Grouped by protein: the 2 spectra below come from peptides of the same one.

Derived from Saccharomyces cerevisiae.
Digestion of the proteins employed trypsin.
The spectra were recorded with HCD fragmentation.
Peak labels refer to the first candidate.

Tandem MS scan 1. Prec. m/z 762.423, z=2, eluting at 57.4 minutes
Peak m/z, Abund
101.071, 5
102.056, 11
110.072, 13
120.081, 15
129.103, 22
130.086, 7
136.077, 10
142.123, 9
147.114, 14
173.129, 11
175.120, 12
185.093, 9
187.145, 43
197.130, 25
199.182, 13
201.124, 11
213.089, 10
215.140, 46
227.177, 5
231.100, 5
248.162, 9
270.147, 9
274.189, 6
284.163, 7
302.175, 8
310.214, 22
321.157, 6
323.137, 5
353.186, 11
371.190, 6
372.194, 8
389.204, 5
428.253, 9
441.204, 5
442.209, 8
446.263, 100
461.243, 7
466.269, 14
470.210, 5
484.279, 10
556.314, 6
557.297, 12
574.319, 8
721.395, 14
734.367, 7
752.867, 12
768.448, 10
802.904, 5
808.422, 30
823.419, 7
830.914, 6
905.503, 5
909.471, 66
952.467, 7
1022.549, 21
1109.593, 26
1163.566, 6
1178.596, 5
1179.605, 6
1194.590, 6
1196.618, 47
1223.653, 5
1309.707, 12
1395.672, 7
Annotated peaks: 147.11 y1, 248.16 y2, 446.26 y4, 574.32 y5, 721.40 y6, 808.42 y7, 909.47 y8, 1022.55 y9, 1109.59 y10, 1196.62 y11, 1309.71 y12, 215.14 b2, 129.10 y1-H2O, 130.09 y1-NH3, 428.25 y4-H2O, 556.31 y5-H2O, 557.30 y5-NH3, 1178.60 y11-H2O, 1179.61 y11-NH3, 197.13 b2-H2O, 310.21 b3-H2O, 484.28 b5-H2O, 187.15 a2, 173.13 internal IS-CO, 201.12 internal IS, 389.20 internal TISS, 101.07 Q immonium, 120.08 F immonium
Candidate: LTISSLTSFQPTTK
Est. probability: 0.99

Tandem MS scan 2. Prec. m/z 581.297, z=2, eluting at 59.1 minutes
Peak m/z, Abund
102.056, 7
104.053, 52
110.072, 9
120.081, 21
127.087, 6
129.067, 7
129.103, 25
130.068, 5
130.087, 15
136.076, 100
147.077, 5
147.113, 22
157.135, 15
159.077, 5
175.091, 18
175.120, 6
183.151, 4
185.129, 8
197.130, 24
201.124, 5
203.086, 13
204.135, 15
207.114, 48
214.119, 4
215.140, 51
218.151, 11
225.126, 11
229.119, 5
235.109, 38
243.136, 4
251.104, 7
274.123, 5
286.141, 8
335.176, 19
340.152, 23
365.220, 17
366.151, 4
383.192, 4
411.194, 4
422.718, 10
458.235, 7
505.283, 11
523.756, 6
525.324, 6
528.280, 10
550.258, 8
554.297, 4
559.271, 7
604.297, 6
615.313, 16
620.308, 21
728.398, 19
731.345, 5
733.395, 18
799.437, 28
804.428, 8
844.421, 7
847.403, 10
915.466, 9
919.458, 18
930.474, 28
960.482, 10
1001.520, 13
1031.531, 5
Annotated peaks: 147.11 y1, 204.14 y2, 335.18 y3, 505.28 y5, 620.31 y6, 733.40 y7, 804.43 y8, 919.46 y9, 243.14 b2, 129.10 y1-H2O, 130.09 y1-NH3, 225.13 b2-H2O, 340.15 b3-H2O, 102.06 a1, 215.14 a2, 286.14 internal LDG, 104.05 M immonium
Candidate: EIDALDGLMGK
Est. probability: 0.99

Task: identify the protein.
Mitochondrial translation optimization protein 1 (MTO1, P53070).

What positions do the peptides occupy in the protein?
LTISSLTSFQPTTK (23-36), EIDALDGLMGK (92-102).

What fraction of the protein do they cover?
Covered: 25 of 669 residues = 4%.